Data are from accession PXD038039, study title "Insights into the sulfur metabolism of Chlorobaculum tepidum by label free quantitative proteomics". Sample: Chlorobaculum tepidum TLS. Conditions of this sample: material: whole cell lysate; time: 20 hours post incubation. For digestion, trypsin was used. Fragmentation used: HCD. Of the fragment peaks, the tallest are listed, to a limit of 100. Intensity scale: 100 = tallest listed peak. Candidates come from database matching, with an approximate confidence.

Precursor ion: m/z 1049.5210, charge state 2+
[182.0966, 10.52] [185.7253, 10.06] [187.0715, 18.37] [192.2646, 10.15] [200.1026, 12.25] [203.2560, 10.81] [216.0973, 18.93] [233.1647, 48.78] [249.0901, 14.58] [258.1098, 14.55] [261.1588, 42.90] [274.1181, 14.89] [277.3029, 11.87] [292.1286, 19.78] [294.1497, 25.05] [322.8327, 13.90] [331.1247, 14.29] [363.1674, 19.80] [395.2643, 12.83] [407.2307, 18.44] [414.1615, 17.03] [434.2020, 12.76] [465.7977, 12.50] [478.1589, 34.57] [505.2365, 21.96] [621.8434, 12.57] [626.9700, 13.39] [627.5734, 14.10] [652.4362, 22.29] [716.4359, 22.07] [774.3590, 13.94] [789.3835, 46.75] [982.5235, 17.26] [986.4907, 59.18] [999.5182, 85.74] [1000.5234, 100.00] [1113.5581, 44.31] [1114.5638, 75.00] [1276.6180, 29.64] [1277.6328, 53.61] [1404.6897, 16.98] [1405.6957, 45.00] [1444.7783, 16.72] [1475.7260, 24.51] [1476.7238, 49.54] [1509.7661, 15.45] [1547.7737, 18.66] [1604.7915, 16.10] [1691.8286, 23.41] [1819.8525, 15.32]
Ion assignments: 505.2365 [y5]; 789.3835 [y8]; 999.5182 [y10]; 1113.5581 [y11]; 1276.6180 [y12]; 1404.6897 [y13]; 1475.7260 [y14]; 261.1588 [b2]; 1819.8525 [y18-H2O]; 233.1647 [a2]; 200.1026 [int(GAA)]; 216.0973 [int(SGA)]; 274.1181 [int(FSG-H2O)]; 292.1286 [int(FSG)]; 331.1247 [int(SGGE)]; 363.1674 [int(AQY)]; 434.2020 [int(AAQY)]; 1000.5234 [y10 iso1]
Top candidate: FLFSGAAQYNPIGNLSGGER
Estimated confidence: probable
Alternatives: nothing close
Mods: none
Chemical formula: C94H140N26O29
Precursor error: -0.2 ppm
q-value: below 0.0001
Organism: Chlorobaculum tepidum
Measured neutral mass: 2097.027 Da
Order not fixed by the main ion series: F1-L2, F3-A6, P11-I12, G13-L15, S16-R20